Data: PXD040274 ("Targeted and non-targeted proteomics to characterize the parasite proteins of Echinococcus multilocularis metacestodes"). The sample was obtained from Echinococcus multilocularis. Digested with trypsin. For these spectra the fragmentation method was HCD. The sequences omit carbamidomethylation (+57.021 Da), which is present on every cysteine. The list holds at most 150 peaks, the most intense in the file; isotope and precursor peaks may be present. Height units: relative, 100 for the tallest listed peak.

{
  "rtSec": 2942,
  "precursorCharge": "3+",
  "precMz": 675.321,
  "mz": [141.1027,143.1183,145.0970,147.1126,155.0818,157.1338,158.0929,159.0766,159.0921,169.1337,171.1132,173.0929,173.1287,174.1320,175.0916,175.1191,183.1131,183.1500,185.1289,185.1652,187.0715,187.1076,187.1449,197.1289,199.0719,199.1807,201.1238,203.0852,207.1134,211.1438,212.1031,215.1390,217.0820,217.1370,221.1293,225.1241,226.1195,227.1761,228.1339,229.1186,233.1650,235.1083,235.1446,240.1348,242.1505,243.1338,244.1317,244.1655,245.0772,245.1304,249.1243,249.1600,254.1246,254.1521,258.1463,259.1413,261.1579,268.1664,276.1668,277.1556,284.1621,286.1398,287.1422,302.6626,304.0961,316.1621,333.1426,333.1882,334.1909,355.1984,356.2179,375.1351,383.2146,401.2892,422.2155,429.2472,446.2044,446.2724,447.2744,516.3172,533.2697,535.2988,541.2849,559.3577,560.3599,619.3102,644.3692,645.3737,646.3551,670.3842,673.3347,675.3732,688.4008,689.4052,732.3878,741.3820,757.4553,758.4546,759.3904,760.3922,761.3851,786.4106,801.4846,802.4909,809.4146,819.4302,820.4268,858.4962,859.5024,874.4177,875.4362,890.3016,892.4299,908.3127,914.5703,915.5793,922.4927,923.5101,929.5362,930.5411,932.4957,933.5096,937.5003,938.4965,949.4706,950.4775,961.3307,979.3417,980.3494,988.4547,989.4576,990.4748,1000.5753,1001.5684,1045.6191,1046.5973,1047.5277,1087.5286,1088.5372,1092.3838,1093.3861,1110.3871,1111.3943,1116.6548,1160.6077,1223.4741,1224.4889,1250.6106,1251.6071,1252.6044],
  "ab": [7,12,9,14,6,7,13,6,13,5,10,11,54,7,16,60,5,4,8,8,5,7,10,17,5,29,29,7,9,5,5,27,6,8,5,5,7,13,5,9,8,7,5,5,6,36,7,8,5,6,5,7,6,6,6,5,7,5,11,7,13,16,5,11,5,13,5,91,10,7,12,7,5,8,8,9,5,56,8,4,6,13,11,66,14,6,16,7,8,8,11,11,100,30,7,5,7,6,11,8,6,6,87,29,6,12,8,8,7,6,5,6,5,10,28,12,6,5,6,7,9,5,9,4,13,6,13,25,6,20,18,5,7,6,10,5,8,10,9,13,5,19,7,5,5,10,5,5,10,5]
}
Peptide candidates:
  AMDGMGTDEAMIIEILGTR 99%
Monoisotopic mass: 2022.9424 Da; Intensity explained: 53%; Bonds covered: 12 of 18; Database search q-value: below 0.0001; Source protein: Annexin (EmuJ_000041200, A0A087VWP5); Residues: 34-52; Measured neutral mass: 2022.941 Da
Peak labels: 143.1183: internal LG-CO, 158.0929: y1-NH3, 159.0766: internal GT, 171.1132: internal LG, 175.0916: a2, 175.1191: y1, 199.0719: internal TD-H2O, 199.1807: internal II-CO, 203.0852: b2, 215.1390: internal IE-CO, 217.0820: internal TD, 217.1370: internal MI-CO, 225.1241: internal IE-H2O, 227.1761: internal II, 243.1338: internal IE, 245.0772: internal DE, 245.1304: internal MI, 259.1413: y2-NH3, 276.1668: y2, 304.0961: internal MDG, 316.1621: y3-NH3, 333.1882: y3, 334.1909: y3 M+1, 356.2179: internal IIE, 375.1351: b4, 429.2472: y4-NH3, 446.2724: y4, 447.2744: y4 M+1, 559.3577: y5, 560.3599: y5 M+1, 670.3842: y6-H2O, 688.4008: y6, 689.4052: y6 M+1, 801.4846: y7, 802.4909: y7 M+1, 890.3016: b9-H2O, 908.3127: b9, 914.5703: y8, 915.5793: y8 M+1, 979.3417: b10, 980.3494: b10 M+1, 1092.3838: b11-H2O, 1093.3861: b11-H2O M+1, 1110.3871: b11, 1111.3943: b11 M+1, 1116.6548: y10, 1223.4741: b12